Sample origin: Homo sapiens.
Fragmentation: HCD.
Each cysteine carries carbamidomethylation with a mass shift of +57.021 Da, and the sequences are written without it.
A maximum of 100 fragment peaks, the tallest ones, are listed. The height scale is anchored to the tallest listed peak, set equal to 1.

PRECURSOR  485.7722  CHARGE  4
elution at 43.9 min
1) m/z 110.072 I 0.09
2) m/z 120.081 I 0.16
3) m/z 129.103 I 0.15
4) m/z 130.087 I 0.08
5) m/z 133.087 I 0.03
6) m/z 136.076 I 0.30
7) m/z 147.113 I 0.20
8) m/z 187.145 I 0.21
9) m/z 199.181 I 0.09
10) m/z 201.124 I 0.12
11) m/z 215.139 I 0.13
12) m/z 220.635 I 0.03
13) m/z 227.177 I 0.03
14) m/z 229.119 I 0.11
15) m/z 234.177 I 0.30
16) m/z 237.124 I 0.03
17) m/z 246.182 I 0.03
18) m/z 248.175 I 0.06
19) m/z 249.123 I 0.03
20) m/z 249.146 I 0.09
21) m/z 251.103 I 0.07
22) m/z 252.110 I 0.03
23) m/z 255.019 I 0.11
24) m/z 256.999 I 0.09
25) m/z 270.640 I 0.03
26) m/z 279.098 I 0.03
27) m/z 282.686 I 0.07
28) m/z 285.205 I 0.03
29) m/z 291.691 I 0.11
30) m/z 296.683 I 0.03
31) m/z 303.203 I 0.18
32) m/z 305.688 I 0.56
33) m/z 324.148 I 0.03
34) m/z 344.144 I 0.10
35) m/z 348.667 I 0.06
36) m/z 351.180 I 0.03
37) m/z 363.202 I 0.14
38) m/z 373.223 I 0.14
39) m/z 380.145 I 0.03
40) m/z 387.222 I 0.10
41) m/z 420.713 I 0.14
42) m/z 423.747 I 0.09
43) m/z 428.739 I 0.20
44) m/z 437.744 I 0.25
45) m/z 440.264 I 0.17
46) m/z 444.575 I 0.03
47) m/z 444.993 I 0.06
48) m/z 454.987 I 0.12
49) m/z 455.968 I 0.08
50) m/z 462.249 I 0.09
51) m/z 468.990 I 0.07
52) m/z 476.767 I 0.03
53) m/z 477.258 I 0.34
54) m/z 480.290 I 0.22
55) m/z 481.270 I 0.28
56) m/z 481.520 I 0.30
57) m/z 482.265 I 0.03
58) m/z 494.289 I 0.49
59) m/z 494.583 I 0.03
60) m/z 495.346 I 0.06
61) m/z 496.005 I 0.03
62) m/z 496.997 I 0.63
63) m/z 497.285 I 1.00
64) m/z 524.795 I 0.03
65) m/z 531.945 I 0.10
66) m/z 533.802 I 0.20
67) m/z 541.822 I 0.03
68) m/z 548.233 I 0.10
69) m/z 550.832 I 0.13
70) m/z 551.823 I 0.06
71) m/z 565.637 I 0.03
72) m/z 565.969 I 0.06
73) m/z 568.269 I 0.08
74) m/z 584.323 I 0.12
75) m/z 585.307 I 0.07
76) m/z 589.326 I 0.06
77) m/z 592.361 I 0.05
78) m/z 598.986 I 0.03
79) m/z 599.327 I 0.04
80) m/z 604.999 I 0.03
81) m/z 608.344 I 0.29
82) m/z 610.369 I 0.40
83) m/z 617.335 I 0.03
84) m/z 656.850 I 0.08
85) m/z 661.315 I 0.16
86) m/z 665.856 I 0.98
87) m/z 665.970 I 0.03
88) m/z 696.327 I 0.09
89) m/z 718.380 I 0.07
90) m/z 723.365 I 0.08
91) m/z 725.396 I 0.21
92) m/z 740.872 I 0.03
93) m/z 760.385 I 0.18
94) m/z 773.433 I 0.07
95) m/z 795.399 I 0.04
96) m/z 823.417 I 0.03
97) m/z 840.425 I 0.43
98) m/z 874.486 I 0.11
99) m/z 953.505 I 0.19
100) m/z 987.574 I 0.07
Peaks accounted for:
- 110.072: imm. H
- 129.103: y(1)-H2O
- 130.087: y(1)-NH3
- 136.076: imm. Y
- 147.113: y(1)
- 187.145: internal TI-CO
- 199.181: internal IL-CO
- 201.124: internal ID-CO
- 215.139: internal TI
- 220.635: y(4)(2+)
- 227.177: internal IL
- 229.119: internal ID
- 246.182: y(2)
- 248.175: b(4)(2+)
- 249.146: y(5)(2+)
- 251.103: internal DY-CO
- 252.110: internal GHG
- 279.098: internal DY
- 285.205: b(2)
- 296.683: b(5)-H2O(2+)
- 303.203: y(3)
- 305.688: b(5)(2+)
- 344.144: internal LDD
- 351.180: internal GHGV
- 363.202: y(7)(2+)
- 380.145: internal DYT
- 387.222: b(6)(2+)
- 420.713: y(8)(2+)
- 428.739: b(7)-H2O(2+)
- 437.744: b(7)(2+)
- 440.264: y(4)
- 477.258: y(9)(2+)
- 481.270: prec-H2O(4+)
- 481.520: prec-NH3(4+)
- 494.289: b(8)(2+)
- 495.346: b(4)
- 497.285: y(5)
- 524.795: y(10)-H2O(2+)
- 533.802: y(10)(2+)
- 541.822: b(9)-H2O(2+)
- 550.832: b(9)(2+)
- 565.637: b(15)(3+)
- 565.969: b(15)(3+)+i
- 584.323: y(11)(2+)
- 592.361: b(5)-H2O
- 608.344: b(10)(2+)
- 610.369: b(5)
- 656.850: b(11)-H2O(2+)
- 665.856: b(11)(2+)
- 723.365: y(13)(2+)
- 725.396: y(7)
- 773.433: b(6)
- 840.425: y(8)
- 874.486: b(7)
- 953.505: y(9)
- 987.574: b(8)
First choice: RKPIDYTILDDIGHGVK
How sure: 0.99
Formula: C87H142N24O26 | Monoisotopic mass: 1939.0527 Da | Error: +3.6 ppm | Protein match: Abl interactor 2 (ABI2, Q9NYB9) | Species: Homo sapiens